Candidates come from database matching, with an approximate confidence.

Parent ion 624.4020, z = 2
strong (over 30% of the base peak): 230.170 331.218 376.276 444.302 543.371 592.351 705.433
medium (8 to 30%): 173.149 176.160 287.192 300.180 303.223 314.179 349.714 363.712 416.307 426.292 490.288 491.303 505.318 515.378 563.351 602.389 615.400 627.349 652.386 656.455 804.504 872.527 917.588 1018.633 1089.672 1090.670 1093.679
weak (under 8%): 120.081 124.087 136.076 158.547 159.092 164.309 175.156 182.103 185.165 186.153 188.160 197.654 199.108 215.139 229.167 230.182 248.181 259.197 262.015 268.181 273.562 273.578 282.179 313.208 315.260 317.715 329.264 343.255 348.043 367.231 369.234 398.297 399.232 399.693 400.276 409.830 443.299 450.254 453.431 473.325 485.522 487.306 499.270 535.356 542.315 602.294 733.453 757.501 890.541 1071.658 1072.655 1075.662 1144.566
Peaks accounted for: 376.276 y1 +K[+229.1629]; 491.303 y2 +D; 592.351 y3 +T; 705.433 y4 +I; 804.504 y5 +V; 917.588 y6 +L; 331.218 b1 +[+229.1629]-T; 444.302 b2 +L; 543.371 b3 +V; 656.455 b4 +I; 757.501 b5 +T; 872.527 b6 +D; 426.292 b2-H2O; 303.223 a1; 416.307 a2; 515.378 a3; 615.400 parent-H2O²⁺; 215.139 int IT; 230.170 tag ion
Top candidate: [+229.1629]-TLVITDK[+229.1629], 0.99
Mods: a TMT 6/10/11-plex tag on the N-terminus and a TMT 6/10/11-plex tag on K7
Share of listed intensity explained: 62%
Backbone bonds with an ion: 6 of 6
Protein: Large ribosomal subunit protein eL38 (RPL38, P63173)
Taxon: Homo sapiens
Neutral mass: 1246.789 Da
Cleavage: one end was not made by the enzyme

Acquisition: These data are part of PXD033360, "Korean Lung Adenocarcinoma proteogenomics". Taxon: Homo sapiens. Recorded for this sample: material: lung tissue; clinical group: never-smoker lung adenocarcinoma without EGFR or ALK alteration; extract: tryptic peptides, high-pH reversed-phase fraction, global proteome; fraction: 13. Peptides were produced with trypsin as the protease. Which instrument and fragmentation? Q Exactive and HCD.